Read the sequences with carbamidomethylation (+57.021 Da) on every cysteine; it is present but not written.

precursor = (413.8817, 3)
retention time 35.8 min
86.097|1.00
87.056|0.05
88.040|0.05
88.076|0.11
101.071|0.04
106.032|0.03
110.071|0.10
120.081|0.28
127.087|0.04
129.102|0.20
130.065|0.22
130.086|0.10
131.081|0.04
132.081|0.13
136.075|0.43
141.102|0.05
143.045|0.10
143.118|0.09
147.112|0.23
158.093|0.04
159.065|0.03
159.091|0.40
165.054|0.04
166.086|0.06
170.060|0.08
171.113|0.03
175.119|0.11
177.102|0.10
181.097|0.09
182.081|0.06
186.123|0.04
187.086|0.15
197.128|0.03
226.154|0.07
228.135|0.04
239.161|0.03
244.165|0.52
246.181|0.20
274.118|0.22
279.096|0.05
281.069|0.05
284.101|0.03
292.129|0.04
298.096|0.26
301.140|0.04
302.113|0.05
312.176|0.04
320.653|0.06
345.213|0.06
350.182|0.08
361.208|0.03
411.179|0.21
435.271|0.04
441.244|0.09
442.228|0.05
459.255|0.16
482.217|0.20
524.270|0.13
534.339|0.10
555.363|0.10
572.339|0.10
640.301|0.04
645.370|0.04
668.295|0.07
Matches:
1) CHLAWINTPK (prob. 0.99)
Monoisotopic mass: 1238.6230 Da; Mass error: +0.2 ppm; Matched intensity: 51%; Bonds covered: 8 of 9; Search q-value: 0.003
Assignments:
86.097|1.00 [Imm-L/I]
87.056|0.05 [Imm-N]
88.040|0.05 [n/a]
88.076|0.11 [n/a]
101.071|0.04 [n/a]
106.032|0.03 [n/a]
110.071|0.10 [Imm-H]
120.081|0.28 [n/a]
127.087|0.04 [n/a]
129.102|0.20 [y1-H2O]
130.065|0.22 [n/a]
130.086|0.10 [y1-NH3]
131.081|0.04 [n/a]
132.081|0.13 [n/a]
136.075|0.43 [n/a]
141.102|0.05 [n/a]
143.045|0.10 [n/a]
143.118|0.09 [n/a]
147.112|0.23 [y1]
158.093|0.04 [n/a]
159.065|0.03 [n/a]
159.091|0.40 [Imm-W]
165.054|0.04 [n/a]
166.086|0.06 [n/a]
170.060|0.08 [n/a]
171.113|0.03 [n/a]
175.119|0.11 [n/a]
177.102|0.10 [n/a]
181.097|0.09 [n/a]
182.081|0.06 [n/a]
186.123|0.04 [n/a]
187.086|0.15 [n/a]
197.128|0.03 [n/a]
226.154|0.07 [y2-H2O]
228.135|0.04 [IN internal]
239.161|0.03 [n/a]
244.165|0.52 [y2]
246.181|0.20 [n/a]
274.118|0.22 [n/a]
279.096|0.05 [n/a]
281.069|0.05 [n/a]
284.101|0.03 [n/a]
292.129|0.04 [n/a]
298.096|0.26 [b2]
301.140|0.04 [n/a]
302.113|0.05 [n/a]
312.176|0.04 [n/a]
320.653|0.06 [n/a]
345.213|0.06 [y3]
350.182|0.08 [n/a]
361.208|0.03 [n/a]
411.179|0.21 [b3]
435.271|0.04 [n/a]
441.244|0.09 [y4-H2O]
442.228|0.05 [y4-NH3]
459.255|0.16 [y4]
482.217|0.20 [b4]
524.270|0.13 [n/a]
534.339|0.10 [n/a]
555.363|0.10 [n/a]
572.339|0.10 [y5]
640.301|0.04 [a5]
645.370|0.04 [n/a]
668.295|0.07 [b5]

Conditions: Runs compare knockout and wild-type samples across two acquisition batches. The later batch pairs liver and lung samples from individual knockout and wild-type animals; the earlier batch splits samples into H and L groups. Experimental condition: material: liver. The protein sample was treated with trypsin for digestion. Fragmentation type: HCD.